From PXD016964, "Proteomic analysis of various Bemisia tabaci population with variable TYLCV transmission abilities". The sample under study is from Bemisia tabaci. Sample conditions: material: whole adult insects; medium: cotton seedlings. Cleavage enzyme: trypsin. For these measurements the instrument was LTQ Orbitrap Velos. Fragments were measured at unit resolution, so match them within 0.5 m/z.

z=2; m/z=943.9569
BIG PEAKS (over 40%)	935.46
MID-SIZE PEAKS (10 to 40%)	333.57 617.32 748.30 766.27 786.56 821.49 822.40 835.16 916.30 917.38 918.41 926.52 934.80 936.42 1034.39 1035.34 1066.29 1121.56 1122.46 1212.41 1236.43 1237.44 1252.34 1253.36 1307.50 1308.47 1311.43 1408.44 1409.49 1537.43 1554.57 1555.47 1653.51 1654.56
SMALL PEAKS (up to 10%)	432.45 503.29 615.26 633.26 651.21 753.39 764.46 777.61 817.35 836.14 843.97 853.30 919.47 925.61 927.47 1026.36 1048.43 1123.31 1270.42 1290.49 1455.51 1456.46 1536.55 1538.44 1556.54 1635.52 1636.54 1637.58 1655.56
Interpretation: TVDYTADSVNGFNAVVSK (99%)
PTMs: none | Elemental formula: C82H127N21O30 | Calculated monoisotopic mass: 1885.9058 Da | Bond coverage: 14 of 17 | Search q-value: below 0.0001 | Neutral mass: 1885.899 Da
Assigned peaks:
mz,ion
432.45,y4
503.29,y5
617.32,y6
764.46,y7
821.49,y8
935.46,y9
1034.39,y10
1121.56,y11
1236.43,y12
1307.50,y13
1408.44,y14
786.56,y15(2+)
843.97,y16(2+)
651.21,b6
766.27,b7
853.30,b8
1066.29,b10
1270.42,b12
1455.51,b14
1554.57,b15
1290.49,y13-NH3
777.61,y15-H2O(2+)
633.26,b6-H2O
748.30,b7-H2O
1048.43,b10-H2O
1536.55,b15-H2O
835.16,b8-H2O or y16-H2O(2+)
934.80,parent-H2O(2+)
822.40,y8 13C
936.42,y9 13C
1035.34,y10 13C
1122.46,y11 13C
1237.44,y12 13C
1308.47,y13 13C
1409.49,y14 13C
1456.46,b14 13C